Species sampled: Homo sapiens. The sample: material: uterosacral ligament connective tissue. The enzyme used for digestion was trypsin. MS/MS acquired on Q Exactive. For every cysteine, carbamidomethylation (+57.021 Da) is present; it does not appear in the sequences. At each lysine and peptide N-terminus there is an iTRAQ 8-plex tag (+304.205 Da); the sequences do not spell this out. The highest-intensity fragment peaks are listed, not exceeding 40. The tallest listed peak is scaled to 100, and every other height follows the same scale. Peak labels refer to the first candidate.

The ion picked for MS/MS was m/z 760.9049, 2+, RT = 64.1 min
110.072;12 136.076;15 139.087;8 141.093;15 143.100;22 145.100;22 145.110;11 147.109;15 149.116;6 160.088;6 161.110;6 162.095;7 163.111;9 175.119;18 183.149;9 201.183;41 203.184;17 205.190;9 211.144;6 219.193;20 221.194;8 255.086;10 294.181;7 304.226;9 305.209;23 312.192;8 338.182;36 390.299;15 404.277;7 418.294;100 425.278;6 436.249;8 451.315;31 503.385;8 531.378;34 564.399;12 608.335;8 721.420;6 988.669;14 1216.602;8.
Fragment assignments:
175.119  y1
338.182  y2
436.249  b1
608.335  b3
721.420  b4
136.076  imm. Y
Call: MTAIIFSDYR
Confidence in the match: fairly confident, 90%
Modified residues: only the fixed ones | Calculated monoisotopic mass: 1519.8012 Da | Source protein: Golgi apparatus protein 1 (GLG1, Q92896) | Location: 223-232